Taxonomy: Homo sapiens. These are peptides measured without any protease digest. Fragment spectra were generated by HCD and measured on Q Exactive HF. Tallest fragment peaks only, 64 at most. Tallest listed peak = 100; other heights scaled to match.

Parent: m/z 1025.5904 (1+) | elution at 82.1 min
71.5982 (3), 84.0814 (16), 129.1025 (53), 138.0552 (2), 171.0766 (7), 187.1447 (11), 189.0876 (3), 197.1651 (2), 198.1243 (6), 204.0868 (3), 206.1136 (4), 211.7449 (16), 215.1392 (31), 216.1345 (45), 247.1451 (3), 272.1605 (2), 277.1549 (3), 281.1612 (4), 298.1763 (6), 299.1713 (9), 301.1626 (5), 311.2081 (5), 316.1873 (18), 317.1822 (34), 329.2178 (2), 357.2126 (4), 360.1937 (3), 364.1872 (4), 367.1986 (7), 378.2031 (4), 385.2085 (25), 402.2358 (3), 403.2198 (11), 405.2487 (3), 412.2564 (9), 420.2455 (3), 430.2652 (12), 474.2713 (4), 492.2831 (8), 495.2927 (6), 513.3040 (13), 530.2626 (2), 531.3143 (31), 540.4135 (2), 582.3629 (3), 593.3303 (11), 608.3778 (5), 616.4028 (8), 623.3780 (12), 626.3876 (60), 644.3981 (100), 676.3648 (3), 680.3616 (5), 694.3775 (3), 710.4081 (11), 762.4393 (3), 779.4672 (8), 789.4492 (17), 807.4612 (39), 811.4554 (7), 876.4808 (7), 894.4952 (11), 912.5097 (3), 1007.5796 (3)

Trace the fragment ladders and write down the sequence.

At charge 1+, a precursor m/z of 1025.5904 gives a neutral mass of 1024.583 Da.

y series (read from the C-terminus; start 19.018, water plus a proton):
y? 623.3780: +604.3602 = an unresolved gap
y? 710.4081: +87.0301 = S
y? 811.4554: +101.0473 = T
Mass difference, last y ion to MH+: 214.13 = maybe L/I + T; order not shown

b ladder from the N-terminus, baseline proton = 1.007:
b2 215.1392: +214.1319 = maybe L/I + T; order not shown
b3 316.1873: +101.0481 = T
b4 403.2198: +87.0325 = S
b5 531.3143: +128.0945 = K
b6 644.3981: +113.0838 = L/I
b7 807.4612: +163.0631 = Y
b8 894.4952: +87.0340 = S
Subtract the last b ion from the whole peptide (MH+, less water): 113.08 = L/I

These singly charged ions give only part of the sequence: {214.1319}TSKLYSL. I and L are not distinguished.

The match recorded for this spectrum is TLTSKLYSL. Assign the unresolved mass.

- TL: calculated 214.132, observed 214.1319
Total: 1024.580 Da calculated, 1024.583 Da from the precursor.

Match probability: 0.99
Matched peaks: 623.3780 = y5+, 710.4081 = y6+, 811.4554 = y7+, 215.1392 = b2+, 316.1873 = b3+, 403.2198 = b4+, 531.3143 = b5+, 644.3981 = b6+, 807.4612 = b7+, 894.4952 = b8+, 364.1872 = y3-H2O+, 385.2085 = b4-H2O+, 513.3040 = b5-H2O+, 626.3876 = b6-H2O+, 789.4492 = b7-H2O+, 876.4808 = b8-H2O+, 187.1447 = a2+, 616.4028 = a6+, 779.4672 = a7+, 1007.5796 = p-H2O+, 171.0766 = TS-H2O internal, 189.0876 = TS internal, 198.1243 = SK-H2O internal, 216.1345 = SK internal, 277.1549 = LY internal, 299.1713 = TSK-H2O internal, 311.2081 = SKL-H2O internal, 317.1822 = TSK internal, 329.2178 = SKL internal, 405.2487 = KLY internal, 430.2652 = LTSK internal, 492.2831 = SKLY internal, 84.0814 = imm K-NH3